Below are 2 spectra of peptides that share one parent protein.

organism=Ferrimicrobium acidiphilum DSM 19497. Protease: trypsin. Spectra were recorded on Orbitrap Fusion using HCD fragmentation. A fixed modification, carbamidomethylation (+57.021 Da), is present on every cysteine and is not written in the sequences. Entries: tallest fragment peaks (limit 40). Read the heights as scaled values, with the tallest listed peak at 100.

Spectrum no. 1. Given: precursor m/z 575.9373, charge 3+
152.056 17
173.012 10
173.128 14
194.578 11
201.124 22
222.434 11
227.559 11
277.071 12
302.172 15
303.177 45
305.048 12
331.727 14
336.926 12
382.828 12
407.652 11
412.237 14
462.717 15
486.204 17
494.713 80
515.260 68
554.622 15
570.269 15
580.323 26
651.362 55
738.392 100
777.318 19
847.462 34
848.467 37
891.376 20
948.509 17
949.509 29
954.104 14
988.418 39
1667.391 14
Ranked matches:
#1 GRPTPAASPNM(+15.99)DPDQR (confidence 99%)
Matched peaks: y2 (303.18); y4 (515.26); y6 (777.32); y7 (891.38); y8 (988.42); y8(2+) (494.71); b4 (412.24); b6 (580.32); b7 (651.36); b8 (738.39); y8-64(2+) (462.72); y8-17(2+) (486.20); precursor-17(3+) (570.27)

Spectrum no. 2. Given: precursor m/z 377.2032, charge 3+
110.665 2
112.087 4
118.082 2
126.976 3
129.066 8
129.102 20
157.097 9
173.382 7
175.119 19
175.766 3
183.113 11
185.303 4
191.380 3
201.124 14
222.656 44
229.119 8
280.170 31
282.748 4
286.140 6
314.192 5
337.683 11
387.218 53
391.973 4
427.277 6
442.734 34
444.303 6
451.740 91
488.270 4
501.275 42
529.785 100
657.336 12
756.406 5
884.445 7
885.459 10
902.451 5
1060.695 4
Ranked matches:
#1 AGVEVDDLRR (confidence 99%)
Matched peaks: y1 (175.12); y3 (444.30); y3(2+) (222.66); y4(2+) (280.17); y5(2+) (337.68); y6(2+) (387.22); y7(2+) (451.74); y8(2+) (501.28); y9(2+) (529.79); b2 (129.07); y2-17 (314.19); y3-17 (427.28); y5-17 (657.34); y6-17 (756.41); y7-18(2+) (442.73); internal-GV-28 (129.10); internal-GV (157.10); internal-VE-28 (201.12); internal-VE (229.12); internal-GVE (286.14); Imm-R-17 (112.09)

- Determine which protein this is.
  SEC-C motif protein (FEAC_18260, A0A0D8FU32).

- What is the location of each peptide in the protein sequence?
  AGVEVDDLRR (401-410), GRPTPAASPNMDPDQR (740-755).

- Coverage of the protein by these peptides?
  3% coverage, from 26 of 837 residues.